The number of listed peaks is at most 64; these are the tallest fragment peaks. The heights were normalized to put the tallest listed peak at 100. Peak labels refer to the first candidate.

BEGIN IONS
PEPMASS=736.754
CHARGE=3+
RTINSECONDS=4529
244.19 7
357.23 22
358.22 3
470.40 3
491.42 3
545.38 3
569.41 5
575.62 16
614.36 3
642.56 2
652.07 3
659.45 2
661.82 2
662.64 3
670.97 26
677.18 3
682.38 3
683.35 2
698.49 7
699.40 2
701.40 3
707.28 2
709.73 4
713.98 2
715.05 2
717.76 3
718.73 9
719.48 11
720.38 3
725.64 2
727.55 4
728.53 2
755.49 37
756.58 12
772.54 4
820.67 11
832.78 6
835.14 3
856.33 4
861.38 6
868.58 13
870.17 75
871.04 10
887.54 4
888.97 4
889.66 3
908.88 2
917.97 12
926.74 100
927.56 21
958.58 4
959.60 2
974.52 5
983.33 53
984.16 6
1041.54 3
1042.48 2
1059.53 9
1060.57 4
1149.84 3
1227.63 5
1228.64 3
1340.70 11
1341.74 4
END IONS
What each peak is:
244.19: y2
357.23: y3
470.40: y4
569.41: y5
698.49: y6
755.49: y7
868.58: y8
491.42: y9^2
1149.84: y11
575.62: y11^2
888.97: y17^2
545.38: b6
659.45: b7
772.54: b8
887.54: b9
958.58: b10
1059.53: b11
1227.63: b13
614.36: b13^2
1340.70: b14
670.97: b14^2
727.55: b15^2
820.67: b17^2
870.17: b18^2
926.74: b19^2
983.33: b20^2
1041.54: b11-H2O
718.73: y14^2 or b15-H2O^2
917.97: b19-H2O^2 or b19-NH3^2
358.22: y3 isotope
699.40: y6 isotope
756.58: y7 isotope
959.60: b10 isotope
1060.57: b11 isotope
1228.64: b13 isotope
1341.74: b14 isotope
Putative IDs: {"SSSGLLNLDATPAIIGEVLLPK": "99%"}
Explained intensity: 80%; Cleavages seen: 15 of 21; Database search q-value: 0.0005; Precursor neutral mass: 2207.240 Da

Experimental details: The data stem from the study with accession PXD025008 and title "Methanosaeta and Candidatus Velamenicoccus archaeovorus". Enzymatic digestion was performed using trypsin. Acquired on LTQ Orbitrap Velos with CID. Low-resolution MS/MS; allow 0.5 m/z on fragment masses.